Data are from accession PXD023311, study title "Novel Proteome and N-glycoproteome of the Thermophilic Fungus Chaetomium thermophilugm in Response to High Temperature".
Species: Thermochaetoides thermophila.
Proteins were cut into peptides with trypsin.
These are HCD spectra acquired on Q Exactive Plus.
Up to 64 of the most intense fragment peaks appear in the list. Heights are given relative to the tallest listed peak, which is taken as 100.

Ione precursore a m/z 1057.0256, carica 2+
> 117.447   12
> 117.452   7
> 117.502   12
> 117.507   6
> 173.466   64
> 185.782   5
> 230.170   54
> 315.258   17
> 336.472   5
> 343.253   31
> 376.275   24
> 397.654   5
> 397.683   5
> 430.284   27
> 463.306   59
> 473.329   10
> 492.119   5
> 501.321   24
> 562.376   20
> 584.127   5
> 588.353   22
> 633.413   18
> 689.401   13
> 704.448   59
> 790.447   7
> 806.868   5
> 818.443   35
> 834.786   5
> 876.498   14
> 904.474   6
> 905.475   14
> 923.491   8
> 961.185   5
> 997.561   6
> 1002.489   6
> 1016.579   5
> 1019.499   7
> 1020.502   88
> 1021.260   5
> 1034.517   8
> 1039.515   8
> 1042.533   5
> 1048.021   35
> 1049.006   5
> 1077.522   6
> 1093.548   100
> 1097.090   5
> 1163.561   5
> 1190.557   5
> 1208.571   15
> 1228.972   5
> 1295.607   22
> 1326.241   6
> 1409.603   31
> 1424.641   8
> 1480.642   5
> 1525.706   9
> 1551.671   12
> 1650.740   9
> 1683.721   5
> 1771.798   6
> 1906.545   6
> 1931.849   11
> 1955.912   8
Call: (+229.16)-LSASTESN(+0.98)GC(+57.02)GDAAVSK(+229.16) 99%
Formula: C80[13C]8H147N21[15N]2O34S | Monoisotopic mass: 2112.0411 Da | Error: -2.1 ppm | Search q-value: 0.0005 | Protein's organism: Chaetomium thermophilum | Order taken from the database: G11-D12
Labelled peaks: 230.170 -> cleaved tag, 315.258 -> a1, 343.253 -> b1, 376.275 -> y1, 430.284 -> b2, 463.306 -> y2, 473.329 -> a3, 501.321 -> b3, 562.376 -> y3, 588.353 -> b4, 633.413 -> y4, 689.401 -> b5, 704.448 -> y5, 790.447 -> a6, 806.868 -> y14++, 818.443 -> b6, 876.498 -> y7, 905.475 -> b7, 1002.489 -> b8-H2O, 1019.499 -> y8-NH3, 1020.502 -> b8, 1048.021 -> parent-H2O++, 1077.522 -> b9, 1093.548 -> y9, 1190.557 -> y10-H2O, 1208.571 -> y10, 1295.607 -> y11, 1409.603 -> b12, 1424.641 -> y12, 1480.642 -> b13, 1525.706 -> y13, 1551.671 -> b14, 1650.740 -> b15